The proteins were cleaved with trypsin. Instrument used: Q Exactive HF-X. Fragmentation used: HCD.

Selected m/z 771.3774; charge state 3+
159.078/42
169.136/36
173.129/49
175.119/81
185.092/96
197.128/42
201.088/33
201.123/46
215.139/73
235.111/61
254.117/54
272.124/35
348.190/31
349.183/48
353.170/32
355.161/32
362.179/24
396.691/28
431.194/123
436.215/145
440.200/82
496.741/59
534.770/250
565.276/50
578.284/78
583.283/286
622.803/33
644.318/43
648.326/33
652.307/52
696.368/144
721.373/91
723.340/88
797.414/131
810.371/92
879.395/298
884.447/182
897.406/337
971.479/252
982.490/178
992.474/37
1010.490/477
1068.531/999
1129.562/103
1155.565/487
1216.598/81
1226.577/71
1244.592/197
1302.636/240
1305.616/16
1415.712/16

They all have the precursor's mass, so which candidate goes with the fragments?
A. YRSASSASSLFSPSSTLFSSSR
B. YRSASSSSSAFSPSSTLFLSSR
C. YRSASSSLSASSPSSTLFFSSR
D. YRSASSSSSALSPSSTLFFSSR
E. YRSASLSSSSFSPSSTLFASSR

Answer: A, YRSASSASSLFSPSSTLFSSSR. Matched fragment ions of the b and y series: 23 for A, 5 for B, 7 for C, 5 for D and 4 for E.

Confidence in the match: 0.99
Fragment annotation: 175.119 = y1, 349.183 = y3, 436.215 = y4, 583.283 = y5, 696.368 = y6, 797.414 = y7, 884.447 = y8, 971.479 = y9, 1068.531 = y10, 534.770 = y10++, 1155.565 = y11, 578.284 = y11++, 1302.636 = y12, 1415.712 = y13, 565.276 = b5, 652.307 = b6, 723.340 = b7, 362.179 = b7++, 810.371 = b8, 897.406 = b9, 1010.490 = b10, 1244.592 = b12, 622.803 = b12++, 353.170 = b7-H2O++, 879.395 = b9-H2O, 440.200 = b9-H2O++, 992.474 = b10-H2O, 496.741 = b10-H2O++, 1226.577 = b12-H2O, 982.490 = a10, 1216.598 = a12, 159.078 = SA internal, 173.129 = SL-CO internal, 185.092 = SP internal, 197.128 = TL-H2O internal, 201.123 = SL internal, 215.139 = TL internal, 272.124 = SPS internal, 348.190 = SLF internal